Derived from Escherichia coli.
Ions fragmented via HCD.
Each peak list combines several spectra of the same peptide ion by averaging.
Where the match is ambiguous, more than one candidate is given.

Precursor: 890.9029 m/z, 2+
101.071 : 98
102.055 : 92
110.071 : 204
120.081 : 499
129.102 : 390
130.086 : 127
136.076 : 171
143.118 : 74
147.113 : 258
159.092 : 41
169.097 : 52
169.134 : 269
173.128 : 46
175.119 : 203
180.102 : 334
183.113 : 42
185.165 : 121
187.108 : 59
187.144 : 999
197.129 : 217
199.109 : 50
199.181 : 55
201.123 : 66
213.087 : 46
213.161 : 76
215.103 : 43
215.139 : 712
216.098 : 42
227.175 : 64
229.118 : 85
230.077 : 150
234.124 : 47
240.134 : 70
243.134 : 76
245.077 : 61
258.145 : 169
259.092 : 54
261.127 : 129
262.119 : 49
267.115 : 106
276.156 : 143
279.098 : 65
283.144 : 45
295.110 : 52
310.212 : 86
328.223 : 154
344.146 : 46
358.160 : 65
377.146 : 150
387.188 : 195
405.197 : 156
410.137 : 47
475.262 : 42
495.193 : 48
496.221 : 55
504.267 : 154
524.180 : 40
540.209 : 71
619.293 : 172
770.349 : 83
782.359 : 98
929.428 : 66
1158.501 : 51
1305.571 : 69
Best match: TLLM[Oxidation]FDN[Deamidated]FYDVEEK (99%)
Modified residues: oxidation on M4 and deamidation on N7
Elemental formula: C81H117N15O28S
Calculated monoisotopic mass: 1779.7913 Da
Bond coverage: 10 of 13
Annotated peaks: {"imm. E": 102.055, "imm. F": 120.081, "y1-18": 129.102, "y1-17": 130.086, "imm. Y": 136.076, "y1": 147.113, "int DV-28": 187.108, "a2": 187.144, "b2-18": 197.129, "int LL-28": 199.181, "int VE-28": 201.123, "int DV": 215.103, "b2": 215.139, "int LL": 227.175, "int VE": 229.118, "y2-18": 258.145, "int EE": 259.092, "int LM[Oxidation]": 261.127, "int M[Oxidation]F-28": 267.115, "y2": 276.156, "int YD": 279.098, "int M[Oxidation]F": 295.110, "b3-18": 310.212, "b3": 328.223, "int DVE": 344.146, "int VEE": 358.160, "y3-18": 387.188, "y3": 405.197, "int M[Oxidation]FD": 410.137, "b4": 475.262, "y4": 504.267, "y5": 619.293, "y6": 782.359, "y7": 929.428}